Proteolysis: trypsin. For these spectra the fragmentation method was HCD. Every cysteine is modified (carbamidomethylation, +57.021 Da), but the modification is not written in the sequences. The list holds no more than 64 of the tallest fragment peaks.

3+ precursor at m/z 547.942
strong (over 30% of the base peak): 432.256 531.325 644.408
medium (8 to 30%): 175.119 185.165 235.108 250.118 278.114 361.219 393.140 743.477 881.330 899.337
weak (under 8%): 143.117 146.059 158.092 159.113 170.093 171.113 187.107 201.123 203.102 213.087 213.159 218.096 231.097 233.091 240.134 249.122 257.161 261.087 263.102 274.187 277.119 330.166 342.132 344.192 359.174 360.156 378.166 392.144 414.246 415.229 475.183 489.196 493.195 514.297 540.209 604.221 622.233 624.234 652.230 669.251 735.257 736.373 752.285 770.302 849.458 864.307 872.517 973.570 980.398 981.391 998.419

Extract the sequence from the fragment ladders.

The precursor is at m/z 547.942, its charge is 3+, and its neutral mass is 1640.804 Da.

Reading from the C-terminal end, the y series starts at water plus a proton (19.018):
y1 175.119: +156.101 = R
y2 274.187: +99.068 = V
y3 361.219: +87.032 = S
y4 432.256: +71.037 = A
y5 531.325: +99.069 = V
y6 644.408: +113.083 = L/I
y7 743.477: +99.069 = V
y8 872.517: +129.040 = E
y9 973.570: +101.053 = T
Delta mass, final y ion to intact peptide (MH+): 668.24 = residues left unassigned

The b ladder begins at 1.007 (a proton) and is read from the N-terminus:
b2 278.114: +277.107 = a gap, perhaps N + Y
b3 393.140: +115.026 = D
b4 540.209: +147.069 = F
b5 669.251: +129.042 = E
b6 770.302: +101.051 = T
b7 899.337: +129.035 = E
b8 998.419: +99.082 = V

Combined: [277.107]DFETEVLVASVR. These steps give only the mass of each gap. Mass does not tell L from I, so L stands for either.

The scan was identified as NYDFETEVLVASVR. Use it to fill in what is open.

277.107: NY, 277.106 by calculation
The peptide's calculated mass is 1640.805 Da.

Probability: 0.99
Peak annotations:
internal VA-CO: 143.12
y1-NH3: 158.09
internal SV-CO: 159.11
internal VA: 171.11
y1: 175.12
internal VL-CO: 185.17
internal SV: 187.11
internal ET-CO: 203.10
internal ET-H2O: 213.09
internal VL: 213.16
internal ET: 231.10
internal DF-CO: 235.11
internal FE-CO: 249.12
a2: 250.12
y2-NH3: 257.16
b2-NH3: 261.09
internal DF: 263.10
y2: 274.19
internal FE: 277.12
b2: 278.11
internal TEV: 330.17
y3-NH3: 344.19
internal FET-H2O: 360.16
y3: 361.22
internal FET: 378.17
internal DFE: 392.14
b3: 393.14
y4-H2O: 414.25
y4-NH3: 415.23
y4: 432.26
internal DFET: 493.20
y5-NH3: 514.30
y5: 531.33
b4: 540.21
y6: 644.41
b5-NH3: 652.23
b5: 669.25
y7: 743.48
b6-H2O: 752.29
b6: 770.30
y8: 872.52
b7-H2O: 881.33
b7: 899.34
y9: 973.57
b8-H2O: 980.40
b8-NH3: 981.39
b8: 998.42